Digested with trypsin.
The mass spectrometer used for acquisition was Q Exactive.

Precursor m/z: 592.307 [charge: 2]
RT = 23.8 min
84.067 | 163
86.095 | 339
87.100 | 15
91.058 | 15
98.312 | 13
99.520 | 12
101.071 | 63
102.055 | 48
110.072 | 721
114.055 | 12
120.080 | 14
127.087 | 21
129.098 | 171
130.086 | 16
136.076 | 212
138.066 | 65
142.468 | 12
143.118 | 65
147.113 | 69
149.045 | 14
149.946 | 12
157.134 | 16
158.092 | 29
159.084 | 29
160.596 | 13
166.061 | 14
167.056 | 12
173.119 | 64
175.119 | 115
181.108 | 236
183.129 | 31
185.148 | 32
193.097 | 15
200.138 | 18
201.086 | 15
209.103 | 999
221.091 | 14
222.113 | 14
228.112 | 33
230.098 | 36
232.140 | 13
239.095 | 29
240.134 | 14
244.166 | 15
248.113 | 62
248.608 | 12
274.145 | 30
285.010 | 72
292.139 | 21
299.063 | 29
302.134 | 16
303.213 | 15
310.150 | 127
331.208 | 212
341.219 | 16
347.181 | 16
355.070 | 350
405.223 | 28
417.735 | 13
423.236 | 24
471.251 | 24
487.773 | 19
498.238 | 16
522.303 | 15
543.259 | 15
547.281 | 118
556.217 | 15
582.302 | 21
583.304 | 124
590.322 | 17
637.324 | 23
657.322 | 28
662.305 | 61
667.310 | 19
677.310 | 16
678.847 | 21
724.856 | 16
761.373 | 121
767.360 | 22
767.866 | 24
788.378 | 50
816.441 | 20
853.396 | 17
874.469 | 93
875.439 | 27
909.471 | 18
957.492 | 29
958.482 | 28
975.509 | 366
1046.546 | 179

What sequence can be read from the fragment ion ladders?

Charge 2+ and m/z 592.307 put the neutral mass of the precursor at 1182.599 Da.

Take water plus a proton (19.018) as the start and read the y series from the C-terminus:
y1 175.119: +156.101 = R
y2 232.140: +57.021 = G
y3 331.208: +99.068 = V
y5 547.281: +216.073 = a gap that may be D + T, or E + S (this step gives no order)
y6 662.305: +115.024 = D
y7 761.373: +99.068 = V
y8 874.469: +113.096 = L/I
y9 975.509: +101.040 = T
y10 1046.546: +71.037 = A
Spacing between the final y ion and MH+: 137.06 = H

The b ladder begins at 1.007 (a proton) and is read from the N-terminus:
b2 209.103: +208.096 = a gap that may be A + H (this step gives no order)
b3 310.150: +101.047 = T
b4 423.236: +113.086 = L/I
b5 522.303: +99.067 = V
b6 637.324: +115.021 = D
b8 853.396: +216.072 = a gap that may be D + T, or E + S (this step gives no order)
Delta mass, final b ion to full peptide (MH+ minus water): 312.20 = possibly R + R

Sequence with mass gaps: HATLVD[216.072 Da]VGR. I and L are not distinguished.

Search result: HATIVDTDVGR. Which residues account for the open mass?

The gap of 216.072 is TD, calculated 216.075.
Whole peptide: calculated 1182.599 Da, measured 1182.599.

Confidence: near certain
Fragment ions: L/I immonium = 86.095; H immonium = 110.072; y1-17 = 158.092; y1 = 175.119; a2 = 181.108; b2 = 209.103; y2 = 232.140; y5^2 = 274.145; b3-18 = 292.139; b3 = 310.150; y3 = 331.208; b4-18 = 405.223; b4 = 423.236; b5 = 522.303; y5 = 547.281; p-18^2 = 583.304; b6 = 637.324; y6 = 662.305; y7 = 761.373; b8 = 853.396; y8 = 874.469; y9-18 = 957.492; y9-17 = 958.482; y9 = 975.509; y10 = 1046.546